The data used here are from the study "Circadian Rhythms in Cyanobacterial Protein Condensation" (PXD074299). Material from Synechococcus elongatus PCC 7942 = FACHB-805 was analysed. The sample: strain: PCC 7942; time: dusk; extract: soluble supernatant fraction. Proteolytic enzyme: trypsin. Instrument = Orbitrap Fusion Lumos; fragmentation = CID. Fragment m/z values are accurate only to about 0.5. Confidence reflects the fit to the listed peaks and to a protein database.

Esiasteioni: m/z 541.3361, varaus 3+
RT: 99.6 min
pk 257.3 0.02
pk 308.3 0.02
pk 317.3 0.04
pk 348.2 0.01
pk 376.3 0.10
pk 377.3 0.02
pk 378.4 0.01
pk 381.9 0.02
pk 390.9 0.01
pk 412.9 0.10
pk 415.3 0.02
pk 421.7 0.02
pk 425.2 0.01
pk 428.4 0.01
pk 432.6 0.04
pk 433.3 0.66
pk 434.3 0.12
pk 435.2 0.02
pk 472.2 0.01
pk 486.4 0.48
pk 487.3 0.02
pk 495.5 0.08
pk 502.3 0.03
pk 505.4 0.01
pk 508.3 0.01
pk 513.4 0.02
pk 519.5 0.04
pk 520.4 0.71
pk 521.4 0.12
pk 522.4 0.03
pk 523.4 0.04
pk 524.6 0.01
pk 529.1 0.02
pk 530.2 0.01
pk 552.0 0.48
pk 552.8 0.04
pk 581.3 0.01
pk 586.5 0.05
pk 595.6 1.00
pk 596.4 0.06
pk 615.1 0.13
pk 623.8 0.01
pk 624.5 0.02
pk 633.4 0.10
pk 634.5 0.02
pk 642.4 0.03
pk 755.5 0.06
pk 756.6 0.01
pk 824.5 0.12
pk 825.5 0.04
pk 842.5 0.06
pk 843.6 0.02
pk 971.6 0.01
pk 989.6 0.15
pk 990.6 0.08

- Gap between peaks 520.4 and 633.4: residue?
  The match is leucine or isoleucine (L/I): gap 113.0, residue mass 113.1.

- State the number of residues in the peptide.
  It contains 11 residues.

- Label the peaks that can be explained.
  376.3 y(1)
433.3 y(2)
520.4 y(3)
633.4 y(4)
317.3 y(4)^2+
642.4 b(4)
755.5 b(5)
842.5 b(6)
989.6 b(7)
495.5 b(7)^2+
552.0 b(8)^2+
595.6 b(9)^2+
502.3 y(3)-H2O
381.9 y(5)-H2O^2+
824.5 b(6)-H2O
412.9 b(6)-H2O^2+
486.4 b(7)-H2O^2+
586.5 b(9)-H2O^2+
615.1 b(10)-H2O^2+
377.3 y(1) iso1
521.4 y(3) iso1
634.5 y(4) iso1
756.6 b(5) iso1
825.5 b(6)-H2O iso1
843.6 b(6) iso1
990.6 b(7) iso1

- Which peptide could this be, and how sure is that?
  [TMT6plex]-LEGLLSFISGK[TMT6plex], 99%

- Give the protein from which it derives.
  Glycogen synthase (glgA, Q935Y7), residues 210 to 220 (not unique: other genes encoding it, 1).

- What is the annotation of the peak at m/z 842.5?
  Peak m/z 842.5 -> b(6): the first 6 residues (LEGLLS), charge 1+.

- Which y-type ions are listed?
  y1, y2, y3 and y4.

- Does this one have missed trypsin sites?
  Missed cleavages: none.